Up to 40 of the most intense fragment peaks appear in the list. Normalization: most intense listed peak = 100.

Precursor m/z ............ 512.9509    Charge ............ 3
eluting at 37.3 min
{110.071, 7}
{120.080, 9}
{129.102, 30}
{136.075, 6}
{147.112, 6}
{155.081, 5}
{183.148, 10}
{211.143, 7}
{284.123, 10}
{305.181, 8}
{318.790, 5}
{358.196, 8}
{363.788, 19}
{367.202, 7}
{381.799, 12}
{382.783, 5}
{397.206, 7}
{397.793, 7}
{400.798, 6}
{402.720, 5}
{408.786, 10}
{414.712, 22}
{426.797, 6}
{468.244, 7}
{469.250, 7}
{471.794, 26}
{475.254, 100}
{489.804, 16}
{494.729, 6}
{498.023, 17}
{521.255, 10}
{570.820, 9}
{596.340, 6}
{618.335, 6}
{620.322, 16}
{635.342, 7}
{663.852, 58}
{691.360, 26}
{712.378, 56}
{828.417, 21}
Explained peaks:
- 110.071: immonium H
- 129.102: y1-H2O
- 147.112: y1
- 155.081: PG internal
- 183.148: a2
- 211.143: b2
- 284.123: PGE internal
- 305.181: y3
- 397.206: b4
- 414.712: y8(2+)
- 468.244: PGELA internal
- 475.254: y14(3+)
- 521.255: y5
- 570.820: y11(2+)
- 596.340: PGELAK internal
- 620.322: y6
- 635.342: y12(2+)
- 663.852: y13(2+)
- 691.360: y7
- 712.378: y14(2+)
- 828.417: y8
Likeliest peptide: LPGELAKHAVSEGTK (0.99)
Precursor error: +0.1 ppm; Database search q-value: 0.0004; Residues whose order the peaks leave open: L5-K7, S11-E12, G13-T14

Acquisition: This one is from Homo sapiens. The sample: material: tumor tissue; clinical group: clear cell renal cell carcinoma; extract: HLA class II peptides (Tü39 and L243 immunoprecipitation). There was no protease digestion in this experiment. Recorded with HCD fragmentation (instrument: LTQ Orbitrap).